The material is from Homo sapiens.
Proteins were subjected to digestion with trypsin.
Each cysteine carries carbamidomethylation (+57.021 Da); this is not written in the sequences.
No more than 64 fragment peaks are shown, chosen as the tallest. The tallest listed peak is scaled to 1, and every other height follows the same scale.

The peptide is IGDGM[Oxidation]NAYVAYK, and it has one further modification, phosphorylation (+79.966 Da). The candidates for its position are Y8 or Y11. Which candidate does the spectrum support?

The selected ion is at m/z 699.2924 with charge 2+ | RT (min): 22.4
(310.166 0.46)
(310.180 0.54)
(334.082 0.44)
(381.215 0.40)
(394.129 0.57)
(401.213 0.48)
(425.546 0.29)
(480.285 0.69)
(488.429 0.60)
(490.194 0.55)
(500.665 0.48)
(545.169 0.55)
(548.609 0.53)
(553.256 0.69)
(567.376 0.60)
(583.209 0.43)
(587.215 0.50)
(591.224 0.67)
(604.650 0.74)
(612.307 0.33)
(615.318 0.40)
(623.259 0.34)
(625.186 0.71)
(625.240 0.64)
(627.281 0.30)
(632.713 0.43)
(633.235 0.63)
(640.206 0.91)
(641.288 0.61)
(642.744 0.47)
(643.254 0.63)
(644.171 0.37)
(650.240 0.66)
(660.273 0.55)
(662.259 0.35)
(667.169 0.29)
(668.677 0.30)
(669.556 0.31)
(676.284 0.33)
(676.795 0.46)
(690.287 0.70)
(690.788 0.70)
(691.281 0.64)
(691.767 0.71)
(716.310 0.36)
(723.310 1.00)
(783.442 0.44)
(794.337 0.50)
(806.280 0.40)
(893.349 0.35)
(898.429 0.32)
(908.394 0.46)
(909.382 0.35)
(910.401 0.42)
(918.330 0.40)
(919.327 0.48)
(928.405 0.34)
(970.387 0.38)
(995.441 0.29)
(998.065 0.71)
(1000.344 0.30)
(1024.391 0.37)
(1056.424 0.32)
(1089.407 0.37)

The site turns out to be Y8: IGDGM[Oxidation]NAY[Phospho]VAYK. y2 at 310.180, y3 at 381.215 and y4 at 480.285 can be explained by Y8 but not by Y11.

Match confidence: 0.99
Peaks accounted for: 723.310 is y5, 690.287 is parent-H2O++, 690.788 is parent-NH3++, 480.285 is y4, 490.194 is b5, 310.180 is y2, 587.215 is b6-NH3, 794.337 is y6, 642.744 is y11++, 908.394 is y7, 381.215 is y3, 1000.344 is b9-NH3